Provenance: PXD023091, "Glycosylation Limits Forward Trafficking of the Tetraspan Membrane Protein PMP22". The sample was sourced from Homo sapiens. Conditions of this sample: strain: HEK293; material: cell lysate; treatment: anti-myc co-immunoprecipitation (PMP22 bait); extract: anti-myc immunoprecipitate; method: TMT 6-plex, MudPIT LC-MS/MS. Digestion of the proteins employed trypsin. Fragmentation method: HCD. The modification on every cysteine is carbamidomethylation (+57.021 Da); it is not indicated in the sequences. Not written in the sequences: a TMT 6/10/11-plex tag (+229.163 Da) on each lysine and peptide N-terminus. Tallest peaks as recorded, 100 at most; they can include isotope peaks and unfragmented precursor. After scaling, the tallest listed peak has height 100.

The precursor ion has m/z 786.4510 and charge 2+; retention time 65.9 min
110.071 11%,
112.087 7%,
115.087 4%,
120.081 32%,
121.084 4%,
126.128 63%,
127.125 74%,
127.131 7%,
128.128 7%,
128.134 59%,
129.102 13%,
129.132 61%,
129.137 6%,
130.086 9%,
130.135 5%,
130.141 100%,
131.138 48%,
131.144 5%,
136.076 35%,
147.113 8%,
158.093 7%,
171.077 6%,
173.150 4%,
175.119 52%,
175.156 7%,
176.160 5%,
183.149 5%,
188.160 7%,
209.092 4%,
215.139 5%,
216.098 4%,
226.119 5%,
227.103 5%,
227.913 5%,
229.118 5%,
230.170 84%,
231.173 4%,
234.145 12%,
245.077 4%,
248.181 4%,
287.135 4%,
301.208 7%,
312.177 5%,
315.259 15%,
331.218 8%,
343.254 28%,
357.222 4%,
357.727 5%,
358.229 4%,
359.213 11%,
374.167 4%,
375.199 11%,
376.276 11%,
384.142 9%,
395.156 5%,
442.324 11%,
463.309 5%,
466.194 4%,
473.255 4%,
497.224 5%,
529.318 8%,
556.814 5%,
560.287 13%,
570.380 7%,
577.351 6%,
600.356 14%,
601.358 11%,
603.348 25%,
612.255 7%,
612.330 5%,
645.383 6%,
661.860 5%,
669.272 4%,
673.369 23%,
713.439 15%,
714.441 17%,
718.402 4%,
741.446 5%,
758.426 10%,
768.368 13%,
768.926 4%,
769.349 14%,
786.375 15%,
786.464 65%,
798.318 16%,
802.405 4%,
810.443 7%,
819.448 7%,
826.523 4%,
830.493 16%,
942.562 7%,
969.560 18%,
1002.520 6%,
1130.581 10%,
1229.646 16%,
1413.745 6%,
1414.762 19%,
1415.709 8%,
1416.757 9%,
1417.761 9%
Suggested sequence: LVQGGGLDVLSER [firm]
Mods: only the fixed ones
Molecular formula: C65[13C]4H119N18[15N]O22
Calculated mass: 1570.8882 Da
Precursor error: -0.5 ppm
Explained intensity: 52%
From protein: Nuclear receptor coactivator 1 (NCOA1, Q15788)
Position in protein: 960-972
Peak identities: 112.087 = immonium R-NH3, 126.128 = tag reporter, 127.125 = tag reporter, 127.131 = tag reporter, 128.128 = tag reporter, 128.134 = tag reporter, 129.132 = tag reporter, 129.137 = tag reporter, 130.135 = tag reporter, 130.141 = tag reporter, 131.138 = tag reporter, 131.144 = tag reporter, 158.093 = y1-NH3, 175.119 = y1, 230.170 = whole tag, 231.173 = whole tag iso1, 287.135 = y2-NH3, 315.259 = a1, 343.254 = b1, 374.167 = y3-NH3, 442.324 = b2, 473.255 = y9^2+, 570.380 = b3, 603.348 = y5, 741.446 = b6, 969.560 = b8, 1002.520 = y10, 1130.581 = y11, 1229.646 = y12